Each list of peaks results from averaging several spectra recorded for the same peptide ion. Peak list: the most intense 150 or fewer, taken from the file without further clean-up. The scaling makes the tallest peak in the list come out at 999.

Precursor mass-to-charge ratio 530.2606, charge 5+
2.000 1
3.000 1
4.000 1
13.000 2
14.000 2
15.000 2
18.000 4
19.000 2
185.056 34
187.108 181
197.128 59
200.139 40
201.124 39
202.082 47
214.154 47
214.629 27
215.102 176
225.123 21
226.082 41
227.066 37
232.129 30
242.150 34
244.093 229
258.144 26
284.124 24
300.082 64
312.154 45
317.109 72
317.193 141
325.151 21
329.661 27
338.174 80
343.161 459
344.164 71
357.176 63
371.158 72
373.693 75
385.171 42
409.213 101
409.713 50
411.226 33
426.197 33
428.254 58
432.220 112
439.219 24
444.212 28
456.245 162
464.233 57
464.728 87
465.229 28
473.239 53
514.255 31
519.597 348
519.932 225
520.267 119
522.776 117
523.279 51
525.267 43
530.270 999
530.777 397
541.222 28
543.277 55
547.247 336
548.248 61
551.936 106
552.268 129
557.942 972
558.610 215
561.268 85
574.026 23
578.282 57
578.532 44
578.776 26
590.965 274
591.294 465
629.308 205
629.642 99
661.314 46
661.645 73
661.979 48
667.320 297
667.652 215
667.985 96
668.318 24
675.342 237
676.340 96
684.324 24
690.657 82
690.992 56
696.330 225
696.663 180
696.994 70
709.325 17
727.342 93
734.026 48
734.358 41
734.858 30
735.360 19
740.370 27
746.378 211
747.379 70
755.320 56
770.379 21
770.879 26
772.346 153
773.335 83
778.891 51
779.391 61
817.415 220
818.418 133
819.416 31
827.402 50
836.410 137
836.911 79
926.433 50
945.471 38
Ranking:
#1 VDQLSNDVNAM(ox)R(me3)SDVQAAKDDAAR, 99%
PTMs: oxidation on M11 and trimethylation on R12
Chemical formula: C106H179N35O42S
Theoretical neutral mass: 2646.2668 Da
Taxon: Escherichia coli
Residues whose order the peaks leave open: V1-D2, N6-D7, V8-D14, A22-R24
Peak annotations: 187.108: a2 | 215.102: b2 | 317.109: int. SND | 317.193: y3 | 325.151: b3-H2O | 329.661: y6-NH3++ | 338.174: y6++ | 343.161: b3 | 344.164: b3 13C | 357.176: int. DQL | 373.693: y7++ | 409.213: y8++ | 409.713: y8++ 13C | 428.254: a4 | 432.220: y4 | 439.219: b4-NH3 | 444.212: int. DQLS | 456.245: b4 | 464.233: y9-H2O++ | 464.728: y9-NH3++ | 465.229: y9-NH3++ 13C | 473.239: y9++ | 522.776: y10++ | 523.279: y10++ 13C | 525.267: b5-H2O | 543.277: b5 | 547.247: y5 | 548.248: int. M(ox)R(me3)SD | 675.342: y6 | 676.340: y6 13C | 746.378: y7 | 747.379: y7 13C | 755.320: b7-NH3 | 772.346: b7 | 817.415: y8 | 818.418: y8 13C | 819.416: y8 13C2 | 945.471: y9

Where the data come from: Organism(s): Escherichia coli. Fragmentation | HCD.